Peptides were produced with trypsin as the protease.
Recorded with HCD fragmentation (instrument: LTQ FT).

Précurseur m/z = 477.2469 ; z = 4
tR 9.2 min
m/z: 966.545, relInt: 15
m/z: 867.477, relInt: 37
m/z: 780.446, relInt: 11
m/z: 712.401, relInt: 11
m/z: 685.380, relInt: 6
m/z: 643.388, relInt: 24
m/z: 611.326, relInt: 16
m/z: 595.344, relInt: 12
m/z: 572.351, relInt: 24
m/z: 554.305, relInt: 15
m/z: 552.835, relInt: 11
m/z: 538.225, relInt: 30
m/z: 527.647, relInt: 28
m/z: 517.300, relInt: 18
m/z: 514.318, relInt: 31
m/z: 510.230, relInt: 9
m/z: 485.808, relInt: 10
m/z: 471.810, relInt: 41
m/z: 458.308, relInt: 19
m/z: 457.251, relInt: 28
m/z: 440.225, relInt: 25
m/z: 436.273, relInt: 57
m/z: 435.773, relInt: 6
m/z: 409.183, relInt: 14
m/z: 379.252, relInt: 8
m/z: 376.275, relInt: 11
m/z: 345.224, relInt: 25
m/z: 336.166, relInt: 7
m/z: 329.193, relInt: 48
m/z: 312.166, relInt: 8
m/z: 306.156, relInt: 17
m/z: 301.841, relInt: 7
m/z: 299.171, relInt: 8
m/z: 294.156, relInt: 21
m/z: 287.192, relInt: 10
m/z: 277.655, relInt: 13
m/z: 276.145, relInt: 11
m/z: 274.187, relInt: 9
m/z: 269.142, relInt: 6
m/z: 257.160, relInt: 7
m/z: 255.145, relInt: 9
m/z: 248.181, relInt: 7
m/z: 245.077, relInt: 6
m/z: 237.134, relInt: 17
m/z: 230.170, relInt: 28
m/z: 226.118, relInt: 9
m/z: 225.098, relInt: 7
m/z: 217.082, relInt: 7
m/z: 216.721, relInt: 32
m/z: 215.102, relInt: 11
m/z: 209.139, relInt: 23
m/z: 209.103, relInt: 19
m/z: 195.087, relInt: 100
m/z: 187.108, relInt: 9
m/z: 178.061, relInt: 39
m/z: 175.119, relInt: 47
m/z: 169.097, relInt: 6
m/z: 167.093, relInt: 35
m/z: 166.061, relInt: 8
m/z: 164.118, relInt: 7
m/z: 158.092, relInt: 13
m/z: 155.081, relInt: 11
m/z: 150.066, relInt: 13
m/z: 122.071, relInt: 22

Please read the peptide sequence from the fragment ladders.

The precursor's neutral mass is 1904.958 Da, given m/z 477.2469 and charge 4+.

y-ion ladder, read starting at the C-terminus, from H2O plus a proton (19.018):
y1 175.119: +156.101 = R
y2 274.187: +99.068 = V
y3 345.224: +71.037 = A
y4 458.308: +113.084 = L/I
y5 572.351: +114.043 = N
y6 643.388: +71.037 = A
y7 780.446: +137.058 = H
y8 867.477: +87.031 = S
y9 966.545: +99.068 = V
Step from the last y ion to MH+: 939.42 = a gap that this step does not resolve

Starting from a proton (1.007), the b series reads from the N-terminus:
b2 195.087: +194.080 = tentatively G + H, order unknown
b3 294.156: +99.069 = V
b4 409.183: +115.027 = D
b5 538.225: +129.042 = E

Across the two ladders, b 538.225 to the complement of y 966.545: 402.20 = a gap that this step does not resolve

Reading, N- to C-terminus: <194.080>VDE<402.20>VSHANLAVR (unresolved stretches are given as masses). I and L are not distinguished.

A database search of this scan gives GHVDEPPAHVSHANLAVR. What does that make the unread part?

194.080: GH, 194.080 by calculation
402.20: PPAH, 402.202 by calculation
Calculated mass 1904.961 Da; observed 1904.958 Da.

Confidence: 0.99
Ions assigned: {"y1": 175.119, "y2": 274.187, "y3": 345.224, "y4": 458.308, "y5": 572.351, "y6": 643.388, "y7": 780.446, "y8": 867.477, "y9": 966.545, "b2": 195.087, "b3": 294.156, "b4": 409.183, "b5": 538.225, "y1-NH3": 158.092, "y2-NH3": 257.160, "b3-H2O": 276.145, "a2": 167.093, "a5": 510.230, "int ANL": 299.171, "int PAH": 306.156}